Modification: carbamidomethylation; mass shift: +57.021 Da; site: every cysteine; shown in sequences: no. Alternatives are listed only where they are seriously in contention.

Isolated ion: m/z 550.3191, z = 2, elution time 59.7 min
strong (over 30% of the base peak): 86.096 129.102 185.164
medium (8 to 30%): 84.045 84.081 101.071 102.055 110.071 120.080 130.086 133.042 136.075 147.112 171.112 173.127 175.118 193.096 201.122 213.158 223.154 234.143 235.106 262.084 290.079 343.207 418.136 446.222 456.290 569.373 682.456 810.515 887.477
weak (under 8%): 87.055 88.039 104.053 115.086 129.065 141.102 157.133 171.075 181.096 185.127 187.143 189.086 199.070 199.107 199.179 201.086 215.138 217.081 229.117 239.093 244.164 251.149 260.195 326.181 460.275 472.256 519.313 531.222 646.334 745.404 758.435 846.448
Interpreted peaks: 147.112 [y1+], 260.195 [y2+], 460.275 [y4+], 758.435 [y7+], 887.477 [y8+], 213.158 [b2+], 129.102 [y1-H2O+], 130.086 [y1-NH3+], 185.164 [a2+], 84.045 [imm. E-H2O], 84.081 [imm. K-NH3], 86.096 [imm. L/I], 101.071 [imm. Q], 102.055 [imm. E]
Ranked matches: {"LVEAVQAELK": 0.99}
Mods: none
Elemental formula: C49H86N12O16
Precursor mass error: -4.4 ppm
Share of listed intensity explained: 43%
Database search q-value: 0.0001
Measured neutral mass: 1098.624 Da
Order not fixed by the main ion series: L1-V2, A4-Q6, A7-E8

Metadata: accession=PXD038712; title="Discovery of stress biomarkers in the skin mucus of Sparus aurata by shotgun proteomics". Species sampled: Sparus aurata. Recorded for this sample: material: skin mucus; treatment: hypoxia. The digestion used trypsin. The data come from Q Exactive.